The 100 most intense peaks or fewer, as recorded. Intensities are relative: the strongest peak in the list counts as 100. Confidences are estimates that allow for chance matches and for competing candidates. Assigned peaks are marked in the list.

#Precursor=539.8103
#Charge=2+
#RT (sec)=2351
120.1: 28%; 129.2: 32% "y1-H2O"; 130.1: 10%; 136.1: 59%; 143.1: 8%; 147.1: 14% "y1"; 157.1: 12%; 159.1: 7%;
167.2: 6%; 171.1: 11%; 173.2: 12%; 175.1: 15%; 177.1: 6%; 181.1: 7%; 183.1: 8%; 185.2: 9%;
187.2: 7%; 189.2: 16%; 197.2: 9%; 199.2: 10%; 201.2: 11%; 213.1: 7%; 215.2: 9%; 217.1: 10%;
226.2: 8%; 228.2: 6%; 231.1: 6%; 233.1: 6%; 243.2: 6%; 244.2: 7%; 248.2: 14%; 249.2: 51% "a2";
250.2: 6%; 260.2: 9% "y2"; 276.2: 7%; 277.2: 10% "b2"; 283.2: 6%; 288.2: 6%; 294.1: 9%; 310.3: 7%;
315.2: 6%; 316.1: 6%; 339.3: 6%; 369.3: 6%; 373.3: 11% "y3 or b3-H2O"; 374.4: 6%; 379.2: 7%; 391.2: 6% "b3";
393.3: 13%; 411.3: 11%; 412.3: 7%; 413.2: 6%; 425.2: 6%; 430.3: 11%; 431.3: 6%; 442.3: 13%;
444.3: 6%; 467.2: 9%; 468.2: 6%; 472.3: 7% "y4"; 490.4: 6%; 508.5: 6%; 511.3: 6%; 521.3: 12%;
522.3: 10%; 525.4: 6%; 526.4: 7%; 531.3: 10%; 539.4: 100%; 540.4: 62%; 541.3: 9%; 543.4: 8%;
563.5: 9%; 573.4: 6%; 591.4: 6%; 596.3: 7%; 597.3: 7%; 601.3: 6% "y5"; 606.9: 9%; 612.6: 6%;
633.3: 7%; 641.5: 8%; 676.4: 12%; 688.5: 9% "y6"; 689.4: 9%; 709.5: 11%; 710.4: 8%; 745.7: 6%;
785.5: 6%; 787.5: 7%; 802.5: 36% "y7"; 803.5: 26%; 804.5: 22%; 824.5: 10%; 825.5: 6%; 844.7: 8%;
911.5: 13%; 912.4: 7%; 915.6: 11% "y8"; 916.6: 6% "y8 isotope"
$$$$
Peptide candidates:
* YLNSEVLLK (0.99)
Mods: none
Molecular formula: C50H83N11O15
Theoretical neutral mass: 1077.6070 Da
Intensity explained: 18%
Bond coverage: 7 of 8
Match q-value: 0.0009
From protein: Ig-like domain-containing protein (A0A913XLF9)
Species: Exaiptasia diaphana
Observed mass: 1077.606 Da
Order taken from the database: V6-L7

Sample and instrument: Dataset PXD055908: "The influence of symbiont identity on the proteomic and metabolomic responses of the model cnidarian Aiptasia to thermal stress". Species of origin: Exaiptasia diaphana. Recorded for this sample: material: host tissue fraction (symbionts removed). Protein cleavage by trypsin. Recorded with HCD fragmentation (instrument: Orbitrap Fusion Lumos). Fragment tolerance: 0.5 m/z.